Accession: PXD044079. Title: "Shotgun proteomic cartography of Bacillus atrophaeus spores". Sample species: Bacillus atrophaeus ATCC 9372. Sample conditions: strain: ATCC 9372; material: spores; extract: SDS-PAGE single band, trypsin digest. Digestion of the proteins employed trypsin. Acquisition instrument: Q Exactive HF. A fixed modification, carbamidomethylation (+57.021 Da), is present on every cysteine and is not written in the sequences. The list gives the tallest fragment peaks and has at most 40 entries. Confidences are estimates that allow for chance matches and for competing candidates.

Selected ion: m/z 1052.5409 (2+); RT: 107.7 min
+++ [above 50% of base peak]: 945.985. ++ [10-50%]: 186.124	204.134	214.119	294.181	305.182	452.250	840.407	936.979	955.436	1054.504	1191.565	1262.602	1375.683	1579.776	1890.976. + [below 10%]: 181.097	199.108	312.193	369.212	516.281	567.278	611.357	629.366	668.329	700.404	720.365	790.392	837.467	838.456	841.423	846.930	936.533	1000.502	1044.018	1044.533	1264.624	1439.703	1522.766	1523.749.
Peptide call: NVPTIGFLAHVDTATDFTGK
How sure: 0.99
Could also be: none
Modifications: none; Chemical formula: C95H146N24O30; Cleavages seen: 15 of 19; Source protein: Peptidase T (pepT, A0ABM5M2F4); Location: 70-89; Organism: Bacillus atrophaeus; Observed mass: 2103.067 Da; Residues the ladder does not order: N1-V2, P3-T4, T13-A14, G19-K20
Peak annotations: {"204.134": "y2", "305.182": "y3", "452.250": "y4", "567.278": "y5", "668.329": "y6", "840.407": "y8", "955.436": "y9", "1054.504": "y10", "1191.565": "y11", "1262.602": "y12", "1375.683": "y13", "1522.766": "y14", "1579.776": "y15", "790.392": "y15²⁺", "846.930": "y16²⁺", "1890.976": "y18", "945.985": "y18²⁺", "214.119": "b2", "936.979": "y18-H2O²⁺", "186.124": "a2", "1044.018": "prec-NH3²⁺", "181.097": "internal-PT-H2O", "199.108": "internal-PT", "294.181": "internal-PTI-H2O", "312.193": "internal-PTI", "369.212": "internal-PTIG", "516.281": "internal-PTIGF", "629.366": "internal-PTIGFL"}